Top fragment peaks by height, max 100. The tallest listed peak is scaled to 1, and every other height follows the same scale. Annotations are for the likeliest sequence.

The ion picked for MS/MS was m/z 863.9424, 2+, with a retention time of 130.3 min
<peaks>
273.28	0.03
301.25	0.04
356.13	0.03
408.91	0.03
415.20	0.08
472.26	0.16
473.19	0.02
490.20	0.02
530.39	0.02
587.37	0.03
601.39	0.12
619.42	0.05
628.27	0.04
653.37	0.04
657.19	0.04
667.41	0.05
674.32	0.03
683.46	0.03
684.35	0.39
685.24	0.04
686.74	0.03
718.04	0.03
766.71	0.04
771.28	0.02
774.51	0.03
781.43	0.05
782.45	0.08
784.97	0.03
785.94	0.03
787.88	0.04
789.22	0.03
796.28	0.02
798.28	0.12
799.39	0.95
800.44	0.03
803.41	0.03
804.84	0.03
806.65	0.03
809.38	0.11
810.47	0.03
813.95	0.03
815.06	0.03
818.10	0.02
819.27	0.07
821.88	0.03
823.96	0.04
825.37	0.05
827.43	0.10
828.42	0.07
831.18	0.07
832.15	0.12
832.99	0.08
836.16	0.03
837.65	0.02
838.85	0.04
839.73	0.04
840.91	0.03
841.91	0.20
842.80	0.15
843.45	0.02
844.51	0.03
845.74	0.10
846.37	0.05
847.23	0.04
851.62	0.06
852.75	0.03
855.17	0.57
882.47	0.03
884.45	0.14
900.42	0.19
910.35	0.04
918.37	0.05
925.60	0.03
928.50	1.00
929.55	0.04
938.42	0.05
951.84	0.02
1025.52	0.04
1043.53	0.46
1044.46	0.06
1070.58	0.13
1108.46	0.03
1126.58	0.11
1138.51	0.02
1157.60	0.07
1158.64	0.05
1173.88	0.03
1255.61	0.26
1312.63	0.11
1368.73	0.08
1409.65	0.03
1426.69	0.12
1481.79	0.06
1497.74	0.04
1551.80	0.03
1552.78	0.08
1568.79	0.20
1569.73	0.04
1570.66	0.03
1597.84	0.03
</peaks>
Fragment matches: 601.39 = y5+, 827.43 = y7+ +PE, 928.50 = y8+ +T, 1043.53 = y9+ +D, 1255.61 = y11+ +PD, 1312.63 = y12+ +G, 1426.69 = y13+ +N, 301.25 = b1+ +[TMT6plex]-A, 415.20 = b2+ +N, 684.35 = b5+ +GPD, 799.39 = b6+ +D, 900.42 = b7+ +T, 1126.58 = b9+ +PE, 1368.73 = b11+ +EI, 1481.79 = b12+ +L, 1552.78 = b13+ +A, 809.38 = y7-H2O+, 1025.52 = y9-H2O+, 1409.65 = y13-NH3+, 667.41 = b5-NH3+, 781.43 = b6-H2O+, 782.45 = b6-NH3+, 882.47 = b7-H2O+, 1108.46 = b9-H2O+, 273.28 = a1+, 472.26 = b3+ or y4+, 855.17 = prec-H2O++, 685.24 = b5+ isotope, 800.44 = b6+ isotope, 929.55 = y8+ isotope, 1044.46 = y9+ isotope
Rank 1: [TMT6plex]-ANGPDDTPEEILAR [confident, 99%]
Chemical formula: C70[13C]4H120N19[15N]O27; Monoisotopic mass: 1725.8736 Da; Mass error: -2.0 ppm; Matched intensity: 62%; Residues whose order the peaks leave open: P4-D5, P8-E9, E10-I11

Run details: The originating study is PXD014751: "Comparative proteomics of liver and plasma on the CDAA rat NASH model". Species sampled: Rattus norvegicus. Conditions of this sample: strain: Han Wistar (RjHan:WI); time: 12 weeks on diet; diet: CDAA and CSAA animals mixed in one TMT plex. Digestion of the proteins employed trypsin. Instrument and fragmentation method: Orbitrap Fusion Lumos, CID. The fragment scans are low resolution (about ±0.5 m/z).